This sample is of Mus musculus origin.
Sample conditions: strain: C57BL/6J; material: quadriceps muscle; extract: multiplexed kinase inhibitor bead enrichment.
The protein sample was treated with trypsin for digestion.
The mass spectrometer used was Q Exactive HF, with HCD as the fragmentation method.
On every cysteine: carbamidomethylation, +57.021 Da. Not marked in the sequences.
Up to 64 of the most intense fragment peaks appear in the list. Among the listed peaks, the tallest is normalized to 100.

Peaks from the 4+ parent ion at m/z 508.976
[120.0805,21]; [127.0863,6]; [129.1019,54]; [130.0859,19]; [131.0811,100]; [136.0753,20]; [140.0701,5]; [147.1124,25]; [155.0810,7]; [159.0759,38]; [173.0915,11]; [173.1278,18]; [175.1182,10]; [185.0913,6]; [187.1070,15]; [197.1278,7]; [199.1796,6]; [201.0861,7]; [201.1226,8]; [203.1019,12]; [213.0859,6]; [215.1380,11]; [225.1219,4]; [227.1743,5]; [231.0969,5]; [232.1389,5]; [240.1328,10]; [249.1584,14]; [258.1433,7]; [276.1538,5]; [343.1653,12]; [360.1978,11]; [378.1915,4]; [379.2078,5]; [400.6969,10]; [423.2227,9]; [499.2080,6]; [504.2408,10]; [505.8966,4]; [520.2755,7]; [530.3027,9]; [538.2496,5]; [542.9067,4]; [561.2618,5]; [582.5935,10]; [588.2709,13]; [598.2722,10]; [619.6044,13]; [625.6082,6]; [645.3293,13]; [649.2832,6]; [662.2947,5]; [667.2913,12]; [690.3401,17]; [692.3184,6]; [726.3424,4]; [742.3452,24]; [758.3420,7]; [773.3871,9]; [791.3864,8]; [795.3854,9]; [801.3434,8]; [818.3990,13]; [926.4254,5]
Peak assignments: {"131.08": "a2", "129.10": "y1-H2O", "159.08": "b2", "147.11": "y1", "120.08": "F immonium", "130.09": "y1-NH3", "667.29": "y5", "582.59": "y14^3", "423.22": "y3", "795.39": "y6", "758.34": "y12^2", "258.14": "y2-H2O", "649.28": "y16^3", "625.61": "y15^3", "926.43": "y7", "538.25": "y4", "276.15": "y2", "726.34": "y12-CH4SO^2", "505.90": "y12^3"}
Possible peptides:
1. SAETEKEM[Oxidation]ANMKEDFEK (90%)
2. SAETEKEMANM[Oxidation]KEDFEK (10%)
Too few site-determining ions to place the modification firmly.
Mods: oxidation on M8
Monoisotopic mass: 2031.8765 Da